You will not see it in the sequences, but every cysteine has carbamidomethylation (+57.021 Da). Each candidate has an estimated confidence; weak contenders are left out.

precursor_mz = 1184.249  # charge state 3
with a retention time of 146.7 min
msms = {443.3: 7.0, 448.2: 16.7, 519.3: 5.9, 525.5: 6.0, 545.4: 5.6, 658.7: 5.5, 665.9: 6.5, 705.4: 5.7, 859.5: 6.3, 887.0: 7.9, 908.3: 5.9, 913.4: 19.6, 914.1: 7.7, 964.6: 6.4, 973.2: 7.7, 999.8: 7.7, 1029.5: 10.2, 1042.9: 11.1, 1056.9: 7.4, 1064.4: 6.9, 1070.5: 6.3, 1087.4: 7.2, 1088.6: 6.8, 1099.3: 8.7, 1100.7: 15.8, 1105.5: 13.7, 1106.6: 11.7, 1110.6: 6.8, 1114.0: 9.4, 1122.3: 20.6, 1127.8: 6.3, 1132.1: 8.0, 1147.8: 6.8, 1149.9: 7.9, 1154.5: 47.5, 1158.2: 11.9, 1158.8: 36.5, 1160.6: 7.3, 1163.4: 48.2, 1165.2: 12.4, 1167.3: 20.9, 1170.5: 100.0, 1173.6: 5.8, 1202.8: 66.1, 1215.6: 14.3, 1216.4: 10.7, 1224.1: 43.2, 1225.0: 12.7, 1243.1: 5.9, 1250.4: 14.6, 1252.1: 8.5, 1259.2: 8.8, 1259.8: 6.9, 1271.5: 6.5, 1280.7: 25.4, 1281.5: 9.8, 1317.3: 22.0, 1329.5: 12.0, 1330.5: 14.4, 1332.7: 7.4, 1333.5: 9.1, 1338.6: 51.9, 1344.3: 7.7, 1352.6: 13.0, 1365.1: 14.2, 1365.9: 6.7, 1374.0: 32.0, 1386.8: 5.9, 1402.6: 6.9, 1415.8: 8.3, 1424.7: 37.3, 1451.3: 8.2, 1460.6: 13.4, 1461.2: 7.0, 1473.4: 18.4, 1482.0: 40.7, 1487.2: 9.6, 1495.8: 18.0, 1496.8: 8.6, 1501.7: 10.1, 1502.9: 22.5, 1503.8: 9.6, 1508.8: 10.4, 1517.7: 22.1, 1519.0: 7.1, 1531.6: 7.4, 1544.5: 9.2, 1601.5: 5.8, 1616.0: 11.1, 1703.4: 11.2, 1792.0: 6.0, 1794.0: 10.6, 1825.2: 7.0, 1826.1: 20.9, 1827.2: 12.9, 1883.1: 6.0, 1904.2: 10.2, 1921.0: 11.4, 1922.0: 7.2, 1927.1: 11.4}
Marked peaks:
y12++: 665.9
y16++: 908.3
y17++ +L: 964.6
y19++ +AQ: 1064.4
y22++ +GFD: 1224.1
b4: 448.2
b5 +A: 519.3
b7 +AD: 705.4
b11: 1105.5
b14 +GFD: 1424.7
b15 +A: 1495.8
b28++: 1482.0
b9-H2O: 859.5
b11-H2O: 1087.4
b11 isotope: 1106.6
b15 isotope: 1496.8
Shortlist: {"FADNAADTADIGFDAQLK(carb)VVDEAINQVSSQRAK": 0.35}

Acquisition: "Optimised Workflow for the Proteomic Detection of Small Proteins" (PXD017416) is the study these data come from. Species sampled: Bacillus subtilis subsp. subtilis str. 168. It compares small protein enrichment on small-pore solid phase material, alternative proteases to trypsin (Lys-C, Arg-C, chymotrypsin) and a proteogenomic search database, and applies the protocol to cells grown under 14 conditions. Recorded for this sample: strain: 168 trp+; material: cells; extract: Lys-C digest; method: LTQ Orbitrap Elite, CID. The digest was prepared with trypsin. Fragmentation was carried out by CID. Expect fragment mass errors of up to 0.5 m/z.